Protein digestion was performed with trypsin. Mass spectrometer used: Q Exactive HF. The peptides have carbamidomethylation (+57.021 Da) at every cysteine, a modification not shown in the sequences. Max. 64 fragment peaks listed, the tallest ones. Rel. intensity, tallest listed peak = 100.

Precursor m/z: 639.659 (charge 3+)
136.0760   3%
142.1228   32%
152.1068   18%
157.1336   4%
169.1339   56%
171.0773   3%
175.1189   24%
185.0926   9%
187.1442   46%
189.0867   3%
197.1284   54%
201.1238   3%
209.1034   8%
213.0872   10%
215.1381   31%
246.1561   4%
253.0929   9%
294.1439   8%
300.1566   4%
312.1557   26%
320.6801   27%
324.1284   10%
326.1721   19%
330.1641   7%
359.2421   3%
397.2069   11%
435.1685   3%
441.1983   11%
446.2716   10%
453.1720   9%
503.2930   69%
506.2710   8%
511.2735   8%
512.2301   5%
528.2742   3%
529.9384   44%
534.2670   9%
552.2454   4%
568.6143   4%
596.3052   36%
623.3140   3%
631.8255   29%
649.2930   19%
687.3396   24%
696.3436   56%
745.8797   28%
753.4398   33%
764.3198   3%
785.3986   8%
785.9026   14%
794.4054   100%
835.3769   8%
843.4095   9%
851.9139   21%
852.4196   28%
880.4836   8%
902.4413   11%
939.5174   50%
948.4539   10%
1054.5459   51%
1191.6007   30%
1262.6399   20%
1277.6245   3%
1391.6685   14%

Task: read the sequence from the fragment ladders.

Neutral precursor mass: 1915.955 Da, from m/z 639.659 at charge 3+.

y-ion ladder, read starting at the C-terminus, from H2O plus a proton (19.018):
y1 175.1189: +156.1011 = R
y2 246.1561: +71.0372 = A
y3 359.2421: +113.0860 = L/I
y4 446.2716: +87.0295 = S
y5 503.2930: +57.0214 = G
y7 753.4398: +250.1468 = perhaps H + L/I (order unknown)
y8 939.5174: +186.0776 = W
y9 1054.5459: +115.0285 = D
y10 1191.6007: +137.0548 = H
y11 1262.6399: +71.0392 = A
y12 1391.6685: +129.0286 = E
Whole peptide (MH+) minus the last y ion: 525.29 = a gap that this step does not resolve

Starting from a proton (1.007), the b series reads from the N-terminus:
b2 215.1381: +214.1308 = perhaps L/I + T (order unknown)
b3 330.1641: +115.0260 = D
b ion 1277.6245: +947.4604 = a gap that this step does not resolve

The complement of y 1391.6685 lies 196.14 from b 330.1641: perhaps P + V (order unknown)
The complement of y 753.4398 lies 113.09 from b 1277.6245: L/I
The complement of y 503.2930 lies 137.05 from b 1277.6245: H

From these steps alone: [214.1308]D[196.14]EAHDWLHGSLAR. Mass does not tell L from I, so L stands for either.

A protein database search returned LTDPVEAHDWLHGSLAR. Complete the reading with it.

- LT: calculated 214.132, observed 214.1308
- PV: calculated 196.121, observed 196.14
Total: 1915.954 Da calculated, 1915.955 Da from the precursor.

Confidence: 99%
Ions assigned:
175.12  y1
185.09  int DP-CO
187.14  a2
197.13  b2-H2O
201.12  int SL
209.10  int AH
213.09  int DP
215.14  b2
246.16  y2
253.09  int HD
300.16  int VEA
312.16  b3-H2O
320.68  y6²⁺
324.13  int AHD
326.17  int PVE
330.16  b3
359.24  y3
397.21  int PVEA
441.20  int DPVE
446.27  y4
453.17  int EAHD
503.29  y5
529.94  y14³⁺
534.27  int PVEAH
596.31  y10²⁺
631.83  y11²⁺
649.29  int PVEAHD
687.34  y12-H2O²⁺
696.34  y12²⁺
745.88  y13²⁺
753.44  y7
785.40  y14-H2O²⁺
785.90  y14-H2O²⁺ iso1
794.41  y14²⁺
843.41  y15-NH3²⁺
851.91  y15²⁺
852.42  y15²⁺ iso1
902.44  y16²⁺
939.52  y8
1054.55  y9
1191.60  y10
1262.64  y11
1277.62  b11
1391.67  y12